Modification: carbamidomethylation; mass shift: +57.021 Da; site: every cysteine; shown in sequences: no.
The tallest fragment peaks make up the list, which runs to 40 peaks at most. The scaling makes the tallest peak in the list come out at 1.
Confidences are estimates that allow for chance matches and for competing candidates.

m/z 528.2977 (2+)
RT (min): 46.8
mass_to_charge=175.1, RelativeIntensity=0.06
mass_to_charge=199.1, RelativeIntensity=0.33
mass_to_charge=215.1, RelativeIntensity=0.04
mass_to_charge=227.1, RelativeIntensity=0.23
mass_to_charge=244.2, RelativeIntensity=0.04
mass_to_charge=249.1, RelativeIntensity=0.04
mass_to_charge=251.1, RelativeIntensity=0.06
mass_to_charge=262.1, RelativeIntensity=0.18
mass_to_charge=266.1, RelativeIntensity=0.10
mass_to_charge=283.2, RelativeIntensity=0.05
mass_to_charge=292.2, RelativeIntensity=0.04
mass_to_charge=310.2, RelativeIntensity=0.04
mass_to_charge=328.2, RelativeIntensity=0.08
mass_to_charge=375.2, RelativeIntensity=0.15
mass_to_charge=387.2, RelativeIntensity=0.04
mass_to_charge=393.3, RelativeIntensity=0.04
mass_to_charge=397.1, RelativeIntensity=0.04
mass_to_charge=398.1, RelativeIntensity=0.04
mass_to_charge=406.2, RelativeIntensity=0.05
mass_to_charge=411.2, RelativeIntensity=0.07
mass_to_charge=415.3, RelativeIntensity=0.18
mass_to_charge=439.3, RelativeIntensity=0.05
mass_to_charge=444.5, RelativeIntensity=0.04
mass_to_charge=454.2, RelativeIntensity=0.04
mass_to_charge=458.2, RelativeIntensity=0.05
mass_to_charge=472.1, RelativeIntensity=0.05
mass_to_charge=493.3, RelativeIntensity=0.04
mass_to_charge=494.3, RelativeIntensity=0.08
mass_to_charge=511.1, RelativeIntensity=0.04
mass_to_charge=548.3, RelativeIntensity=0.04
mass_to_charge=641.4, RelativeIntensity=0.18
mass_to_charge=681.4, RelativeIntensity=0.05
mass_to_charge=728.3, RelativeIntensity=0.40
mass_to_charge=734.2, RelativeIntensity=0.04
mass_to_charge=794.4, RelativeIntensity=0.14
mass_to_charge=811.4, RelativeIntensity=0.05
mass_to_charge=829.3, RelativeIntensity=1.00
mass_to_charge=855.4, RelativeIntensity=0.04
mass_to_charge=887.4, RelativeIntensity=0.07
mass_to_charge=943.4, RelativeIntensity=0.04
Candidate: LLTSEHLSR
Assignment confidence: near certain, 99%
Modified residues: none | Matched intensity: 75% | Bonds covered: 6 of 8 | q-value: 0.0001 | Residues whose order the peaks leave open: E5-H6
Peak identities: 829.3 -> y7; 728.3 -> y6; 199.1 -> a2; 227.1 -> b2; 262.1 -> y2; 415.3 -> b4 or y7 2+; 641.4 -> y5; 375.2 -> y3; 794.4 -> b7; 494.3 -> y4-H2O; 328.2 -> b3; 175.1 -> y1; 811.4 -> y7-H2O; 681.4 -> b6; 310.2 -> b3-H2O; 244.2 -> y2-H2O; 397.1 -> b4-H2O; 387.2 -> a4

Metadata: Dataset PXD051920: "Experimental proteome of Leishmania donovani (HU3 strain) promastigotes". This sample is of Leishmania donovani origin. Sample conditions: strain: HU3; material: promastigote cells; time: mid-logarithmic growth phase; medium: RPMI with 10% fetal bovine serum and hemin. Digestion was done with trypsin. Instrument | LTQ Orbitrap Velos. Fragments were measured at unit resolution, so match them within 0.5 m/z.